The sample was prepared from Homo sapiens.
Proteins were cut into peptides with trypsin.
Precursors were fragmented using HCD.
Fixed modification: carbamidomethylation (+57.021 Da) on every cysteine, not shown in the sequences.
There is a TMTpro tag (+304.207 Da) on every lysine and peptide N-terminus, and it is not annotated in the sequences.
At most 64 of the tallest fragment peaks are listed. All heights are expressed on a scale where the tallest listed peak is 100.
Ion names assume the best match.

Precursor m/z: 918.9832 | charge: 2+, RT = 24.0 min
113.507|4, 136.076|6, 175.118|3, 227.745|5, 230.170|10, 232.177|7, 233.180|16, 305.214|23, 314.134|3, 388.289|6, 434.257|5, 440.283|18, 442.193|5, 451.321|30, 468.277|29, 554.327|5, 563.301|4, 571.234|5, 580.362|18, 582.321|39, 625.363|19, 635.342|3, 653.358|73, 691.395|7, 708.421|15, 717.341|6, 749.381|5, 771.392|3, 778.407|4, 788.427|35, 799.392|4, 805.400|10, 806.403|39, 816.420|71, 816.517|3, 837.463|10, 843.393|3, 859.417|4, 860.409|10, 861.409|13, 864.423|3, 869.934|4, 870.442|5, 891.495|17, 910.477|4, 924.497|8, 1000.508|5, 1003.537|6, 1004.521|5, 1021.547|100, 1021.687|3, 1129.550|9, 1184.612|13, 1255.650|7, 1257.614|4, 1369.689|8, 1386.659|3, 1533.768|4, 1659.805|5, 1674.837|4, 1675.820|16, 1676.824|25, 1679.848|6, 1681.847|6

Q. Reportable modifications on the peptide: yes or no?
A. No.

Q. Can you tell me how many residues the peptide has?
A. 10 residues.

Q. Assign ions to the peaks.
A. imm. Y = 136.076, tag ion = 305.214, internal PSE = 314.134, a1 = 440.283, internal PSEQ = 442.193, y1 = 451.321, b1 = 468.277, a2 = 554.327, internal PSEQE = 571.234, y2 = 580.362, b2 = 582.321, a3 = 625.363, b3-H2O = 635.342, b3 = 653.358, y3-NH3 = 691.395, y3 = 708.421, a4 = 788.427, b4-NH3 = 799.392, b4 = 816.420, y4 = 837.463, prec-NH3^2+ = 910.477, y5 = 924.497, b6 = 1000.508, y6-H2O = 1003.537, y6-NH3 = 1004.521, y6 = 1021.547, b7 = 1129.550, y7 = 1184.612, y8 = 1255.650, b8 = 1257.614, y9 = 1369.689, b9 = 1386.659

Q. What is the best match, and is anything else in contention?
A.
1. YNAYPSEQEK - high